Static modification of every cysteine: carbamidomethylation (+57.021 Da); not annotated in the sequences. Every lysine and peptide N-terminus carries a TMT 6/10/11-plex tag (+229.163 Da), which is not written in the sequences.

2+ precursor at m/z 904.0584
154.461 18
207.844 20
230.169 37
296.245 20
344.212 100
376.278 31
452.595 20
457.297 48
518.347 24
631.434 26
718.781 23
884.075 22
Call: NIISSTALFLAAK
Conf.: 90%
Monoisotopic mass: 1806.1021 Da | Protein: Cyclin-T2 (CCNT2, O60583) | Organism: Homo sapiens
Matched peaks:
| m/z | ion |
|---|---|
| 376.28 | y1 |
| 518.35 | y3 |
| 631.43 | y4 |
| 344.21 | b1 |
| 457.30 | b2 |
| 230.17 | cleaved tag |

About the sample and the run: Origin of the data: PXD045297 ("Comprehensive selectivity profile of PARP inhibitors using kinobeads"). Origin (species): Homo sapiens. The sample: material: lysate mix of HEK293, K-562, HepG2 cells and placenta; method: kinobeads pull-down, TMT labelled. Protease: trypsin.